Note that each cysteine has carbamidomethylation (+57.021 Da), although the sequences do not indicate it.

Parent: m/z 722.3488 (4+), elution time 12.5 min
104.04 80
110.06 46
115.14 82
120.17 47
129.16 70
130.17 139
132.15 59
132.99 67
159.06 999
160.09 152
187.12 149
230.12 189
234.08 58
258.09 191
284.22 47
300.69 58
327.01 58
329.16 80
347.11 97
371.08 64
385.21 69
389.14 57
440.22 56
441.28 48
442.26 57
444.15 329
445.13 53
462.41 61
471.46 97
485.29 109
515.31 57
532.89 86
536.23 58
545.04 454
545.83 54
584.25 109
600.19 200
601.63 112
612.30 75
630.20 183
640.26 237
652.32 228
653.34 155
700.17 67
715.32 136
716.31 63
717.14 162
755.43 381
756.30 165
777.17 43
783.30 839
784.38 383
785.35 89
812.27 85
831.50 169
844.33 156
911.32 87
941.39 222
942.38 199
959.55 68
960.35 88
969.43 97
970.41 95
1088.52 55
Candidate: MPRPVAMWPCADADSIPFEDRPLSK
P(correct): 99%
Close rivals: n/a
PTMs: only the fixed ones; Elemental formula: C127H196N34O37S3; Precursor mass error: -0.1 ppm; Matched intensity: 56%; Bonds covered: 13 of 24; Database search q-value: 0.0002; Precursor neutral mass: 2885.366 Da; Order not fixed by the main ion series: M1-P2, P4-A6, C10-I16, P17-F18, S24-K25
Matched peaks:
mz,ion
234.08,y2
347.11,y3
444.15,y4
600.19,y5
300.69,y5^2
715.32,y6
844.33,y7
1088.52,y9
545.04,y9^2
911.32,y16^2
959.55,y17^2
115.14,b2^2
385.21,b3
652.32,b6
783.30,b7
969.43,b8
485.29,b8^2
329.16,y3-H2O
941.39,a8
640.26,y17^3 or b11-H2O^2
104.04,immonium M
159.06,immonium W
445.13,y4 M+1
716.31,y6 M+1
784.38,b7 M+1

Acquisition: Protease: trypsin. The mass spectrometer was Orbitrap Fusion Lumos. Fragment tolerance: 0.5 m/z.